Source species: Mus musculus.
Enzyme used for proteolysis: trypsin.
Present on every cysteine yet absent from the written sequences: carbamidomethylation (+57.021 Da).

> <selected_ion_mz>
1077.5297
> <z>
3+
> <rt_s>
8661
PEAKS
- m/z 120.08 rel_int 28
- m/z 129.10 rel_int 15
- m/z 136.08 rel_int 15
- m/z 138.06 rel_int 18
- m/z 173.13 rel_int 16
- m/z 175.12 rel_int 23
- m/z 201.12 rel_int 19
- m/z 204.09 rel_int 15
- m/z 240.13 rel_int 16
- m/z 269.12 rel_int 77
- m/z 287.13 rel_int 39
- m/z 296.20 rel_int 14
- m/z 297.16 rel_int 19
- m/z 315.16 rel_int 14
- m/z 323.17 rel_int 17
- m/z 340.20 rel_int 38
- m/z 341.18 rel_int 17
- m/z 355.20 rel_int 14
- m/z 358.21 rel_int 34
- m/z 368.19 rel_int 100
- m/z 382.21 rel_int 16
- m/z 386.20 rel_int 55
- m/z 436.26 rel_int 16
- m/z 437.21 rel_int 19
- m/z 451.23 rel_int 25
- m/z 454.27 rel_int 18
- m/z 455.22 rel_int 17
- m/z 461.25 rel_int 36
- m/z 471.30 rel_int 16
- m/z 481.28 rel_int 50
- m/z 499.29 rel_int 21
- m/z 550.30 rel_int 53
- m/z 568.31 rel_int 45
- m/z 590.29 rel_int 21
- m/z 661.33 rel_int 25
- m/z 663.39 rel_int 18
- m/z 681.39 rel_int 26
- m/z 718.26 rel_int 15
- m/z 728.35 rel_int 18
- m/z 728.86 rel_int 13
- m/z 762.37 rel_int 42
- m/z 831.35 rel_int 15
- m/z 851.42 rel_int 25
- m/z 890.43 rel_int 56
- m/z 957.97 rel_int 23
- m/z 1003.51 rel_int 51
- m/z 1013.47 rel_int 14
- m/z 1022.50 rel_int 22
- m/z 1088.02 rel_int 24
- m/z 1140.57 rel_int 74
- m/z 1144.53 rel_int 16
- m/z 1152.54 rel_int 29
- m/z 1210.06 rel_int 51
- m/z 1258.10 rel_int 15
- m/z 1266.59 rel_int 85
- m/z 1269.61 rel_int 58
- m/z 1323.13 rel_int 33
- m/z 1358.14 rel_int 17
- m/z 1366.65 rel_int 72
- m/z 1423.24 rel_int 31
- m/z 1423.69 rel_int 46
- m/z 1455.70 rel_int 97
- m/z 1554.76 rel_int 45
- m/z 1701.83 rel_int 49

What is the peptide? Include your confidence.
AGGTVLSILDEMENVFVWEHLQTAEAQSR
Posterior probability: 0.99

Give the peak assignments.
368.19,b5-H2O
1455.70,y12
1266.59,y21++
269.12,b4-H2O
1140.57,y10
1366.65,y23++
1269.61,y11
890.43,y8
386.20,b5
1210.06,y20++
1003.51,y9
481.28,b6-H2O
1701.83,y14
568.31,b7-H2O
1554.76,y13
762.37,y7
287.13,b4
461.25,y4
358.21,a5
1323.13,y22++
1152.54,y19++
120.08,immonium F
681.39,b8-H2O
851.42,y14++
661.33,y6
1088.02,y18++
175.12,y1
957.97,y16++
1022.50,y17++
590.29,y5
499.29,b6
201.12,int. TV
437.21,y8-NH3++
728.35,y12++
1358.14,y23-NH3++
471.30,a6
173.13,int. TV-CO
315.16,int. GGTV

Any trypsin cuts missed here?
The peptide contains none.

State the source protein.
C-type mannose receptor 2 (Mrc2, Q64449), residues 1296 to 1324.